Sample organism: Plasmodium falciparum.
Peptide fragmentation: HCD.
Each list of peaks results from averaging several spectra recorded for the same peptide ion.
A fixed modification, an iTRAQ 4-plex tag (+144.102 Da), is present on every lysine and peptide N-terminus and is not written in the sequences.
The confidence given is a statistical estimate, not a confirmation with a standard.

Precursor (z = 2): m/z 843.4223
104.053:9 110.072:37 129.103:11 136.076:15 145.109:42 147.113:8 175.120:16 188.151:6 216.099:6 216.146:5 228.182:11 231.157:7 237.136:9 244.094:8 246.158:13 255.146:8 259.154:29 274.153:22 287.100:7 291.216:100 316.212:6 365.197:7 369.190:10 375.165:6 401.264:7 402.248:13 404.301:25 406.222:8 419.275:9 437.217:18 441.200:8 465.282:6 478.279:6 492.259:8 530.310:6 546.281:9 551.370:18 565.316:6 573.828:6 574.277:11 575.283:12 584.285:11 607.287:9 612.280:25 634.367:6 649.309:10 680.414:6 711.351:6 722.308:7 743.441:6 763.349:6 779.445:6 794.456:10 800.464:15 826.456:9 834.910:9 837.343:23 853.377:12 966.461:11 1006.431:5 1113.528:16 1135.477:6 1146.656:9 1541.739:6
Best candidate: NFENNENEFIK
Confidence: 99%
Competing matches: -
Modified residues: only the fixed ones
Chemical formula: C69[13C]6H112N18[15N]2O24
Monoisotopic mass: 1684.8300 Da
Stretches of unproven order: E3-N4
Fragment matches: 291.216 is y1, 145.109 is cleaved tag, 259.154 is b1, 404.301 is y2, 551.370 is y3, 649.309 is b4, 794.456 is y5, 834.910 is precursor-NH3²⁺, 406.222 is b2, 231.157 is a1, 680.414 is y4, 763.349 is b5, 1135.477 is b8, 1006.431 is b7